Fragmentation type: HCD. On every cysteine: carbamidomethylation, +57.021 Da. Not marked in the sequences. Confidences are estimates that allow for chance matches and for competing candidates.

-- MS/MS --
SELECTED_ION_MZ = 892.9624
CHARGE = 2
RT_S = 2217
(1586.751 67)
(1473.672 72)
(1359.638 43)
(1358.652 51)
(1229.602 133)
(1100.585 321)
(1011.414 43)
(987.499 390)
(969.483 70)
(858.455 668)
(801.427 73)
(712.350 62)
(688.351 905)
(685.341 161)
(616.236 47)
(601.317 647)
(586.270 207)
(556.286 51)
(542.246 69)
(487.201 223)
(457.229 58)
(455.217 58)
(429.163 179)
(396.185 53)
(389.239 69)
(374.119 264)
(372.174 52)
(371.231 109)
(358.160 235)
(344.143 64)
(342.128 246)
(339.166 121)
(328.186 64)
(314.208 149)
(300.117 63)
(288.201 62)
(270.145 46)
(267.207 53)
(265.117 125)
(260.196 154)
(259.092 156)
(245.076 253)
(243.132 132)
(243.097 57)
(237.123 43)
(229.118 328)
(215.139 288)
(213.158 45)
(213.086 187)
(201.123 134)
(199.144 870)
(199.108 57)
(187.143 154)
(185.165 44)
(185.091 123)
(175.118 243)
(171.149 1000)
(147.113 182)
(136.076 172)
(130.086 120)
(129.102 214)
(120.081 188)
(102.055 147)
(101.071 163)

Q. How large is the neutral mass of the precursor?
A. It comes to 1783.910 Da, via (m/z − 1.00728) × 2.

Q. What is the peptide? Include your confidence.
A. VVLDEELEGISPDELK, probability 99%

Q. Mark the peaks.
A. imm E at 102.06, y1-H2O at 129.10, y1-NH3 at 130.09, y1 at 147.11, a2 at 171.15, int SP at 185.09, int VL-CO at 185.17, b2 at 199.14, int IS at 201.12, int PD at 213.09, int VL at 213.16, int EL-CO at 215.14, int LD at 229.12, int EL at 243.13, int DE at 245.08, int EE at 259.09, y2 at 260.20, int SPD at 300.12, int VLD at 328.19, int PDE at 342.13, int LDE at 358.16, y3-H2O at 371.23, int EEL at 372.17, int DEE at 374.12, y3 at 389.24, int SPDE at 429.16, int VLDE at 457.23, int LDEE at 487.20, y5 at 601.32, b6 at 685.34, y6 at 688.35, y7 at 801.43, y8 at 858.46, y9-H2O at 969.48, y9 at 987.50, y10 at 1100.59, y12 at 1358.65, y13 at 1473.67

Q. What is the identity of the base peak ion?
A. At m/z 171.149: a2, corresponding to the first 2 residues (VV), charge 1+, minus CO.

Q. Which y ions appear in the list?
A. y1, y2, y3, y5, y6, y7, y8, y9, y10, y12 and y13.